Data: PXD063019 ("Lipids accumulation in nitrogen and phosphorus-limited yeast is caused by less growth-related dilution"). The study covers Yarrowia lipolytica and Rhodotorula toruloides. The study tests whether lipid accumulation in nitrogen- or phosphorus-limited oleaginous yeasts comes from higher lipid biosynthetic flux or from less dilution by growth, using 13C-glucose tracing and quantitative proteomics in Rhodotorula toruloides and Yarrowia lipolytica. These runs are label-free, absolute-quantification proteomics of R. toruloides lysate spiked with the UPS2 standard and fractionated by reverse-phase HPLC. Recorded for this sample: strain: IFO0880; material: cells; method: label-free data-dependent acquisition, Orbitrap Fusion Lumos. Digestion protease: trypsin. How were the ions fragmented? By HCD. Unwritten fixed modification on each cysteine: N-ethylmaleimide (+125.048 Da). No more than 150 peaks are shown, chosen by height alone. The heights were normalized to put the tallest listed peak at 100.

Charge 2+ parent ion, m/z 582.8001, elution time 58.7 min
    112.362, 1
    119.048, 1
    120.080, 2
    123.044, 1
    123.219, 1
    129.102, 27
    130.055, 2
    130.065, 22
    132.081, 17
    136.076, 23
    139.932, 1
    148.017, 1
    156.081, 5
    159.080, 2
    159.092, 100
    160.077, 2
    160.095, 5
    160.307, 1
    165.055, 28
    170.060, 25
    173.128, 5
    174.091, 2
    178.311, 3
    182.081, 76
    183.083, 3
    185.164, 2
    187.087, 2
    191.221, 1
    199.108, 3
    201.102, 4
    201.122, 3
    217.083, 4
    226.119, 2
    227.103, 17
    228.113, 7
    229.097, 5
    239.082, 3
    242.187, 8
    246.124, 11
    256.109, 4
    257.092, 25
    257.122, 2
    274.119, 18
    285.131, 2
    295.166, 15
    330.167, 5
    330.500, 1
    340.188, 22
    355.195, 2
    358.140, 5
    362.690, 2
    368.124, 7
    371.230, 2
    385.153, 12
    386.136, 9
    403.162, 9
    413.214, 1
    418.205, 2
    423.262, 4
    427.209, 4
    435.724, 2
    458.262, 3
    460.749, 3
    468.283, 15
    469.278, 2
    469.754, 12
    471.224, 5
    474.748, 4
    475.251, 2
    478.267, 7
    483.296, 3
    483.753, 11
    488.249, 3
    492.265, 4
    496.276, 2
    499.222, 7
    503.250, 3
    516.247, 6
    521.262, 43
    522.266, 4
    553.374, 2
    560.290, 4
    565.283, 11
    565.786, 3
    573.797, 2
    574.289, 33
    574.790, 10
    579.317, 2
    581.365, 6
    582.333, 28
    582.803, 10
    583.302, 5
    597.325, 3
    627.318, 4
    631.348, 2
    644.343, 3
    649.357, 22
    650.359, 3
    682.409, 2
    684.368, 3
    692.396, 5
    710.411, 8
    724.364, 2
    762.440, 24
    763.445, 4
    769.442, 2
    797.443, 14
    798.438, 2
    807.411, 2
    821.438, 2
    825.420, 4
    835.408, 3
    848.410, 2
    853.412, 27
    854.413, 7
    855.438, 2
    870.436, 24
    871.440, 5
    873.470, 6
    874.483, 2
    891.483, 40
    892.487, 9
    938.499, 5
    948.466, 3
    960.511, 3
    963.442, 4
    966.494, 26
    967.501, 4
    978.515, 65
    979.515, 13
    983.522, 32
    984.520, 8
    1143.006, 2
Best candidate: WSELKPEIY - confident, 99%
Modifications: none | Chemical formula: C56H81N11O16 | Calculated mass: 1163.5863 Da | Precursor mass error: -0.5 ppm | Matched intensity: 67% | Specificity: one end was not made by the enzyme
Matched peaks: 136.076 -> immonium Y | 159.092 -> immonium W | 160.095 -> immonium W M+1 | 182.081 -> y1 | 183.083 -> y1 M+1 | 199.108 -> PE-CO internal | 217.083 -> SE internal | 227.103 -> PE internal | 242.187 -> LK internal | 246.124 -> a2 | 256.109 -> b2-H2O | 274.119 -> b2 | 295.166 -> y2 | 330.167 -> SEL internal | 340.188 -> PEI internal | 362.690 -> b6-NH3^2+ | 371.230 -> ELK internal | 385.153 -> b3-H2O | 403.162 -> b3 | 427.209 -> b7-NH3^2+ | 435.724 -> b7^2+ | 458.262 -> SELK internal | 468.283 -> ELKP internal | 483.753 -> b8-NH3^2+ | 488.249 -> a4 | 492.265 -> b8^2+ | 503.250 -> y4-H2O | 516.247 -> b4 | 521.262 -> y4 | 522.266 -> y4 M+1 | 573.797 -> prec-H2O^2+ | 574.289 -> prec-NH3^2+ | 574.790 -> prec-NH3^2+ M+1 | 582.803 -> prec^2+ | 583.302 -> prec^2+ M+1 | 627.318 -> b5-NH3 | 631.348 -> y5-H2O | 644.343 -> b5 | 649.357 -> y5 | 650.359 -> y5 M+1 | 724.364 -> b6-NH3 | 762.440 -> y6 | 763.445 -> y6 M+1 | 853.412 -> b7-NH3 | 854.413 -> b7-NH3 M+1 | 870.436 -> b7 | 871.440 -> b7 M+1 | 873.470 -> y7-H2O | 891.483 -> y7 | 892.487 -> y7 M+1 | 960.511 -> y8-H2O | 966.494 -> b8-NH3 | 967.501 -> b8-NH3 M+1 | 978.515 -> y8 | 979.515 -> y8 M+1 | 983.522 -> b8 | 984.520 -> b8 M+1